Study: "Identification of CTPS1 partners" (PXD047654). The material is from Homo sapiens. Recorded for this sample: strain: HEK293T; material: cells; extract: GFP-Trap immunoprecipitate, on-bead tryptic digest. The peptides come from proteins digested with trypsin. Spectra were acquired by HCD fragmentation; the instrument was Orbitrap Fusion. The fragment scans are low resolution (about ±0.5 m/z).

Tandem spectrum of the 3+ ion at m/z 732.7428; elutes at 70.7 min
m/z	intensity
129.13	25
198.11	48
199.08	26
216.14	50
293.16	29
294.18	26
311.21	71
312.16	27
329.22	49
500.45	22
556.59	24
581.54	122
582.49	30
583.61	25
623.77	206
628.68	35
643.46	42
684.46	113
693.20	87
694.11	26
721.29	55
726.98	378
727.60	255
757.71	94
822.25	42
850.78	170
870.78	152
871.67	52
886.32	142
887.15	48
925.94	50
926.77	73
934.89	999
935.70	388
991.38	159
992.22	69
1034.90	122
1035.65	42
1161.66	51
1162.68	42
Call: QSLPAWEERETILNLLRK - near certain, 99%
Modifications: none
Mass error: +0.1 ppm
Organism: Homo sapiens
Measured neutral mass: 2195.207 Da
Matched peaks:
643.46: y5
628.68: y10(2+)
693.20: y11(2+)
757.71: y12(2+)
850.78: y13(2+)
886.32: y14(2+)
934.89: y15(2+)
623.77: y15(3+)
991.38: y16(2+)
1034.90: y17(2+)
216.14: b2
329.22: b3
129.13: y1-18
198.11: b2-18
311.21: b3-18
726.98: p-18(3+)